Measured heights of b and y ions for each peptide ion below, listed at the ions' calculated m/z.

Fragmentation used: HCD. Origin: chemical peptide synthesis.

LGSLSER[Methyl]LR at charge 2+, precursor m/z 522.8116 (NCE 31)
171.1128	58	b2+
175.1190	100	y1+
258.1448	70	b3+
288.2030	41	y2+
394.2429	21	y6++
437.7589	51	y7++
458.2609	5	b5+
458.3198	28	y3+
466.2696	65	y8++
674.3944	24	y5+
757.4203	38	b7+
870.5043	58	b8+
874.5105	6	y7+
931.5320	12	y8+

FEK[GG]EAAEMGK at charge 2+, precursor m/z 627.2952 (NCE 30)
147.1128	17	y1+
204.1343	55	y2+
277.1183	40	b2+
335.1747	54	y3+
464.2173	26	y4+
489.2397	78	y8++
519.2562	43	b3+
535.2545	34	y5+
553.7610	19	y9++
606.2916	64	y6+
648.2988	10	b4+
719.3359	6	b5+
735.3342	99	y7+
790.3730	8	b6+
919.4156	16	b7+
977.4720	100	y8+
1050.4561	10	b8+
1106.5146	17	y9+
1107.4775	5	b9+

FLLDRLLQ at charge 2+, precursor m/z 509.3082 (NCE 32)
147.0764	11	y1+
260.1605	3	y2+
261.1598	17	b2+
529.3456	7	y4+
644.3726	20	y5+
645.3719	11	b5+
757.4567	100	y6+
758.4559	36	b6+
870.5407	14	y7+
871.5400	13	b7+

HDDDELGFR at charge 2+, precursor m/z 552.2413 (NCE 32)
175.1190	13	y1+
253.0931	47	b2+
322.1874	2	y2+
368.1201	7	b3+
379.2088	8	y3+
483.1470	11	b4+
492.2929	17	y4+
612.1896	9	b5+
621.3355	26	y5+
725.2737	4	b6+
736.3624	21	y6+
782.2952	5	b7+
851.3893	50	y7+
929.3635	2	b8+
966.4163	100	y8+

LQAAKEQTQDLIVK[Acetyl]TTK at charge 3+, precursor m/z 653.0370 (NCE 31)
147.1128	6	y1+
242.1499	57	b2+
248.1605	8	y2+
313.1870	11	b3+
349.2082	18	y3+
366.2367	2	y6++
384.2242	2	b4+
499.7669	1	b9++
519.3137	31	y4+
557.2804	18	b10++
613.8224	4	b11++
618.3821	55	y5+
641.3617	5	b6+
731.4662	49	y6+
769.4203	2	b7+
787.4434	25	y13++
822.9620	19	y14++
844.5502	22	y7+
858.4805	100	y15++
870.4680	6	b8+
922.5098	9	y16++
959.5771	36	y8+
1087.6357	13	y9+
1113.5535	9	b10+
1188.6835	14	y10+
1226.6376	2	b11+
1316.7421	9	y11+
1445.7845	9	y12+

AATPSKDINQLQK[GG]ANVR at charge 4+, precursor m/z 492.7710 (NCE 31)
143.0815	53	b2+
175.1190	22	y1+
244.1292	28	b3+
274.1874	14	y2+
351.2063	16	y5++
388.2303	60	y3+
415.2356	10	y6++
428.2140	11	b5+
459.2674	100	y4+
471.7776	18	y7++
514.2900	2	y12+++
535.8069	7	y8++
543.3007	8	y13+++
556.3090	2	b6+
570.3064	30	b11++
575.6516	87	y14+++
592.8284	10	y9++
609.3342	22	y15+++
634.3357	4	b12++
649.3704	3	y10++
671.3359	2	b7+
701.4053	71	y5+
706.8839	5	y11++
755.4046	3	b13++
770.9313	9	y12++
814.4474	22	y13++
829.4639	69	y6+
862.9738	12	y14++
942.5479	20	y7+
1070.6066	2	y8+
1184.6494	2	y9+